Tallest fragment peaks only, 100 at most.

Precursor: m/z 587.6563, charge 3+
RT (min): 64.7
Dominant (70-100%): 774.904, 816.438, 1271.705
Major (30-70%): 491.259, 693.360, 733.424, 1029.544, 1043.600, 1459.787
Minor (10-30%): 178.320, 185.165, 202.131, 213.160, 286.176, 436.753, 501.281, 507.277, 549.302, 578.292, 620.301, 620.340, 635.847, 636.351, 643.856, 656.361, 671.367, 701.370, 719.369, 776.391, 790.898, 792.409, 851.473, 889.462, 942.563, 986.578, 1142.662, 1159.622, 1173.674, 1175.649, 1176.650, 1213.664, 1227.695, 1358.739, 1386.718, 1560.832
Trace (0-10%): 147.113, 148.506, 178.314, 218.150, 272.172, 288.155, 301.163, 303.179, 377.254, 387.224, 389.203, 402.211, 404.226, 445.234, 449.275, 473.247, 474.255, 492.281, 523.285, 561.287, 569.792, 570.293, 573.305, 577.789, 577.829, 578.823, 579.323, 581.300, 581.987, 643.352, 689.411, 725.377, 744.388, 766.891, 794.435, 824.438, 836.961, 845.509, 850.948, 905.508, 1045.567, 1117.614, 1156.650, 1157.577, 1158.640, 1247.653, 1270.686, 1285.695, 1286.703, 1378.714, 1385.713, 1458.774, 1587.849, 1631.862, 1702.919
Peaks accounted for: 147.113: y1 +K, 218.150: y2 +A, 507.277: y5 +STT, 792.409: y8 +GVE, 889.462: y9 +P, 445.234: y9 2+, 1045.567: y10 +R, 523.285: y10 2+, 1158.640: y11 +L, 1286.703: y13 +GA, 643.856: y13 2+, 701.370: y14 2+ +D, 774.904: y15 2+ +F, 824.438: y16 2+ +V, 202.131: z2 +AK, 303.179: z3 +T, 404.226: z4 +T, 491.259: z5 +S, 620.301: z6 +E, 719.369: z7 +V, 776.391: z8 +G, 1029.544: z10 +RP, 1213.664: z12 +AL, 1270.686: z13 +G, 635.847: z13 2+, 1385.713: z14 +D, 693.360: z14 2+, 766.891: z15 2+ +F, 213.160: b2 +IV, 436.753: b8 2+, 671.367: b13 2+, 377.254: c3 +IVF, 492.281: c4 +D, 549.302: c5 +G, 620.340: c6 +A, 733.424: c7 +L, 986.578: c9 +RP, 1043.600: c10 +G, 1142.662: c11 +V, 1271.705: c12 +E, 1358.739: c13 +S, 1459.787: c14 +T, 1560.832: c15 +T, 1631.862: c16 +A, 816.438: c16 2+, 1386.718: z14+H, 1458.774: c14-H, 185.165: a2
Putative peptide: IVFDGALRPGVESTTAK
Confidence in the match: very high, 99%
PTMs: none | Elemental formula: C78H129N21O25 | Calculated monoisotopic mass: 1759.9468 Da | Share of listed intensity explained: 69% | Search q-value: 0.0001 | Residues the ladder does not order: none

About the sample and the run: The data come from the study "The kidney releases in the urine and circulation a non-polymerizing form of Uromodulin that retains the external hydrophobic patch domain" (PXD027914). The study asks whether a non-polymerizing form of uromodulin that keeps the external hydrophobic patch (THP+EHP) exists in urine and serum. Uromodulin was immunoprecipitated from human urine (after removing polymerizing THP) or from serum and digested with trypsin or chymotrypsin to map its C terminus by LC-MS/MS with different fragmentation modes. Recorded for this sample: organism: Homo sapiens; method: Orbitrap Fusion Lumos, trypsin digest, EThcD. Digestion enzyme: trypsin. Fragmentation | EThcD.